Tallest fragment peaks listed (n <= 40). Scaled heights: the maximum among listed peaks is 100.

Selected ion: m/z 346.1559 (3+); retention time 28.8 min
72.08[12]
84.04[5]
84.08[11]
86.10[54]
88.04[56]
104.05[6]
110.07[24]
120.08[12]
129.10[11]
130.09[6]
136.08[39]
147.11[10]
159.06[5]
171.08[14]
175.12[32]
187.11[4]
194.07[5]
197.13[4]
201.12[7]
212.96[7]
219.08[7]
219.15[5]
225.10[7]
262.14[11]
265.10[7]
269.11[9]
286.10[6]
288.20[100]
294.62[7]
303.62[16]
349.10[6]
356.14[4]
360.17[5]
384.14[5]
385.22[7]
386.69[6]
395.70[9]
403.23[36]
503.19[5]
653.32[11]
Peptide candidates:
1) DMHSYDIR (confidence 98%)
PTMs: none; Monoisotopic mass: 1035.4444 Da; Matched intensity: 70%; Cleavages seen: 5 of 7; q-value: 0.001; From protein: Sarcosine dehydrogenase (SARDH, E1BB28); Neutral mass: 1035.446 Da
Peak annotations: 86.10 = imm(L/I), 88.04 = a1+, 104.05 = imm(M), 110.07 = imm(H), 136.08 = imm(Y), 175.12 = y1+, 219.08 = a2+, 225.10 = int(HS), 269.11 = int(MH), 288.20 = y2+, 356.14 = a3+, 384.14 = b3+, 385.22 = y3-H2O+, 386.69 = y6-H2O++, 395.70 = y6++, 403.23 = y3+, 503.19 = int(HSYD), 653.32 = y5+

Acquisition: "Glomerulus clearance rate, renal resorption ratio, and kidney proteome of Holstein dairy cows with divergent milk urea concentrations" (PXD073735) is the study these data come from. The sample was taken from Bos taurus. Sample conditions: strain: German Holstein; material: kidney cortex and medulla; medium: total mixed ration, 15% crude protein. Proteolytic enzyme: trypsin. The data come from Q Exactive HF.